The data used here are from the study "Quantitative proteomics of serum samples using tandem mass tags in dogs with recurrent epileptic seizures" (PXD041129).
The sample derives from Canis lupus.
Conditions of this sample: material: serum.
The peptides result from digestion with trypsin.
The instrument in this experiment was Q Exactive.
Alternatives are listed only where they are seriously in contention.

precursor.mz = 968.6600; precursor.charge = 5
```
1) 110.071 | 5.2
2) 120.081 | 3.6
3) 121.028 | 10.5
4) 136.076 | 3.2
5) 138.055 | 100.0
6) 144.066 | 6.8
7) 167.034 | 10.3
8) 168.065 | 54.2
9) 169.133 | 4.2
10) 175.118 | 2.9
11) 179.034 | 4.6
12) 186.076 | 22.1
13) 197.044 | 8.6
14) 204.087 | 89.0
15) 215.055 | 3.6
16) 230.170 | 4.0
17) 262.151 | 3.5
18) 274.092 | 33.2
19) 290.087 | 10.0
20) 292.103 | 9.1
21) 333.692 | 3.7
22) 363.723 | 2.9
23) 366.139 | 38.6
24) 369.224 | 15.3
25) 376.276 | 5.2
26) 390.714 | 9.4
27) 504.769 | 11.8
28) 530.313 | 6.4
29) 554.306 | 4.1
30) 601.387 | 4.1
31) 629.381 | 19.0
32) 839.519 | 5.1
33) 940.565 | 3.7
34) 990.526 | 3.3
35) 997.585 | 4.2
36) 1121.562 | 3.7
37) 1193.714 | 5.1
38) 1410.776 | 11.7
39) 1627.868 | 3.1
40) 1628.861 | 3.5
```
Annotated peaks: nothing assigned
Possible peptides: unidentified
Neutral mass: 4838.264 Da